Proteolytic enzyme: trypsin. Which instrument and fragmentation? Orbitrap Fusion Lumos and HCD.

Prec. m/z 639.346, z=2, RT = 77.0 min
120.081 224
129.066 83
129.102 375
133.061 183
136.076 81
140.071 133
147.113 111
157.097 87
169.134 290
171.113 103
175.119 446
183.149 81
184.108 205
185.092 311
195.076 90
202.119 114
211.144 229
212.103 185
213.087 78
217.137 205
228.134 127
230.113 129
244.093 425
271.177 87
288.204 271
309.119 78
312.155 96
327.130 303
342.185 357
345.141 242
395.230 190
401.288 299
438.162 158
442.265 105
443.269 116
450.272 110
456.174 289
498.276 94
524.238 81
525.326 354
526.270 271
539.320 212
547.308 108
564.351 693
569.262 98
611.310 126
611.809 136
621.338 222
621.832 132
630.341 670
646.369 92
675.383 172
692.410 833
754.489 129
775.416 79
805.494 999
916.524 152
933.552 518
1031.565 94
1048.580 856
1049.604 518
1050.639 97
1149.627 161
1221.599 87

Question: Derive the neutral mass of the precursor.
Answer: The expression (m/z − 1.00728) × 2 evaluates to 1276.677 Da.

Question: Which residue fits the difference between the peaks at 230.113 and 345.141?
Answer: For a gap of 115.028, the match is asparagine (N) with deamidation, with residue mass 115.027.

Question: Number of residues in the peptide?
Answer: Number of residues: 10.

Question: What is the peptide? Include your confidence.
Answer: QTN[Deamidated]QLQYLLR (confident)

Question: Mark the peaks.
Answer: imm Y 136.076; y1 175.119; a2 202.119; b2-H2O 212.103; b2-NH3 213.087; b2 230.113; internal N[Deamidated]Q 244.093; y2-NH3 271.177; y2 288.204; b3-H2O 327.130; b3 345.141; y3 401.288; b4-NH3 456.174; y4 564.351; b5-NH3 569.262; parent-H2O(2+) 630.341; y5-NH3 675.383; y5 692.410; y6 805.494; y7-NH3 916.524; y7 933.552; y8 1048.580; y9 1149.627

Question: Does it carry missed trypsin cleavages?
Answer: Zero missed sites.